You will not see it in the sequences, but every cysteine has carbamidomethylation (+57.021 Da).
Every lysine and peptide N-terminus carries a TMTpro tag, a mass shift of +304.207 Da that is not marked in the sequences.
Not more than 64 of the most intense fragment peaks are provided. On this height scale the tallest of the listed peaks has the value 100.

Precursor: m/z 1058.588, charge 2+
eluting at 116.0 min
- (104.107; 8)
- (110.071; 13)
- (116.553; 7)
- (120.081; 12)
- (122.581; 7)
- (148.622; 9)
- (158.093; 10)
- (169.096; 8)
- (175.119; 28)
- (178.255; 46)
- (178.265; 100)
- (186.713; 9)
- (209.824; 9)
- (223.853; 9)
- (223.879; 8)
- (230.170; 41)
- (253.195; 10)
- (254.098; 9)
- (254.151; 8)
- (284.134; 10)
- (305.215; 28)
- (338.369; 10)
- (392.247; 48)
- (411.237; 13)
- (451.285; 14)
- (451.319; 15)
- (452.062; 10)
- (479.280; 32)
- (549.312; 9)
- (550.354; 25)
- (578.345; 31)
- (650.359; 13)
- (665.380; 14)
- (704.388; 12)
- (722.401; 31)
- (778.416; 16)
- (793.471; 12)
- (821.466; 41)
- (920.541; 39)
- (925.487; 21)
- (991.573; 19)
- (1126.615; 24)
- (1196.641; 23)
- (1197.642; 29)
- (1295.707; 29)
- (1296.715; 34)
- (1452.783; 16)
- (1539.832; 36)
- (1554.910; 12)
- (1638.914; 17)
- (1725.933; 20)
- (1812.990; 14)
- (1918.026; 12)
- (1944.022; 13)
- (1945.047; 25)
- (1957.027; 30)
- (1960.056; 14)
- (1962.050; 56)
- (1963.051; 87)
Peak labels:
120.081 → immonium F
158.093 → y1-NH3
175.119 → y1
305.215 → intact tag
392.247 → b1
451.285 → a2
479.280 → b2
549.312 → y5
550.354 → a3
578.345 → b3
650.359 → y6
665.380 → b4
704.388 → b5-H2O
722.401 → b5
778.416 → y8
793.471 → a6
821.466 → b6
920.541 → b7
925.487 → y9
991.573 → b8
1196.641 → y12
1197.642 → y12 13C
1295.707 → y13
1296.715 → y13 13C
Peptide matches:
* SSVSGVVATVFGATGFLGR (0.99)
Modifications: only the fixed ones
Formula: C89[13C]7H155N23[15N]2O28
Theoretical neutral mass: 2115.1649 Da
Share of listed intensity explained: 44%
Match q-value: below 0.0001
Precursor neutral mass: 2115.161 Da

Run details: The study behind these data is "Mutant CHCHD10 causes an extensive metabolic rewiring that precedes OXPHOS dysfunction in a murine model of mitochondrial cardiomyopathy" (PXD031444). The sample is from Mus musculus. Experimental condition: material: heart. Digestion: trypsin. Instrument: Orbitrap Fusion Lumos; fragmentation: HCD.